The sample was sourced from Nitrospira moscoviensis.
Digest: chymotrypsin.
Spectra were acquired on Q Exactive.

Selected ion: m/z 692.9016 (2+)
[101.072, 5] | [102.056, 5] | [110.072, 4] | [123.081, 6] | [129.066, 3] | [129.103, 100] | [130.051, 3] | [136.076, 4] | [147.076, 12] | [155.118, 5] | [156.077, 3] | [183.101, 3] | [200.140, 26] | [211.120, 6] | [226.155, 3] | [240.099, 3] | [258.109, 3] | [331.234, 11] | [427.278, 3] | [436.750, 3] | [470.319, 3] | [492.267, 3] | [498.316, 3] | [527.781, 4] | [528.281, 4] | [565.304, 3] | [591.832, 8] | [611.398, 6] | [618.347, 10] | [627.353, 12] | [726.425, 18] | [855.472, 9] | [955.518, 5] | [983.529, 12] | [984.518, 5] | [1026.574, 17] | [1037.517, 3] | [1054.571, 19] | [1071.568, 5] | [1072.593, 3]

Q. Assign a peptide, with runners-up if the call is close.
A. ARAKALDEQAKAL (confidence 0.99)

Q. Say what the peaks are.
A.
  101.072 imm Q
  102.056 imm E
  211.120 b2-NH3
  331.234 y3
  427.278 b4
  470.319 a5
  492.267 b9(2+)
  498.316 b5
  527.781 b10(2+)
  528.281 b10(2+) 13C
  591.832 b11(2+)
  611.398 b6
  618.347 b12-H2O(2+)
  627.353 b12(2+)
  726.425 b7
  855.472 b8
  983.529 b9
  1026.574 a10
  1054.571 b10

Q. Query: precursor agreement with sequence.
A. The mass error is +3.8 ppm, as the calculated m/z is 692.8990.

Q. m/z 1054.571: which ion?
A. Peak m/z 1054.571 -> b10: the first 10 residues (ARAKALDEQA), charge 1+.